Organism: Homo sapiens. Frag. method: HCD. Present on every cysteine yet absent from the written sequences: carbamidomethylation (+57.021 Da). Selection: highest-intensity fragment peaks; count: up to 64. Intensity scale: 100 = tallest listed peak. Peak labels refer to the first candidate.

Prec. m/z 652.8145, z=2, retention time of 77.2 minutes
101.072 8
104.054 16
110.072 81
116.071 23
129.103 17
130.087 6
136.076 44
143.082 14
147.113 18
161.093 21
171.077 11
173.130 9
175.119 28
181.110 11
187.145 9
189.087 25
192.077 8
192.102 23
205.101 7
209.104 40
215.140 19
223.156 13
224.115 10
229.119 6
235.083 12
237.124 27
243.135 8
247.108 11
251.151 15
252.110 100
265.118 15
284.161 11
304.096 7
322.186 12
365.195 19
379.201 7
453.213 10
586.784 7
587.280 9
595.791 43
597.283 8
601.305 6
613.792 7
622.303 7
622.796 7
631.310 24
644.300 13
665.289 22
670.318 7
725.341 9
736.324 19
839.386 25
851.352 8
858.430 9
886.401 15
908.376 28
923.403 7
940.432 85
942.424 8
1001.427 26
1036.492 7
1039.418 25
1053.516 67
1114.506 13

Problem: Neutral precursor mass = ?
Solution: 1303.614 Da; that is (m/z − 1.00728) times 2.

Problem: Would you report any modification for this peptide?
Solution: Yes, the following: carbamylation on the N-terminus.

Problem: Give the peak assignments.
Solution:
  175.119 y1 +R
  597.283 y4 +YMQ
  725.341 y5 +Q
  839.386 y6 +N
  940.432 y7 +T
  1053.516 y8 +L
  595.791 y9^2+ +H
  252.110 b2 +[Carbamyl]-AH
  365.195 b3 +L
  923.403 y7-NH3
  1036.492 y8-NH3
  586.784 y9-H2O^2+
  587.280 y9-NH3^2+
  224.115 a2
  644.300 parent-NH3^2+
  187.145 LT-CO internal
  215.140 LT internal
  223.156 HL-CO internal
  251.151 HL internal
  101.072 Q immonium
  104.054 M immonium
  110.072 H immonium
  136.076 Y immonium

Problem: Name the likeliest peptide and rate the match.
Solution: [Carbamyl]-AHLTNQYMQR [firm]

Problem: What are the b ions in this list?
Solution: b2 and b3.

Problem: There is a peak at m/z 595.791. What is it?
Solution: m/z 595.791 is y9^2+: the last 9 residues (HLTNQYMQR), charge 2+.

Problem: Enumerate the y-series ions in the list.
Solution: y1, y4, y5, y6, y7, y8 and y9.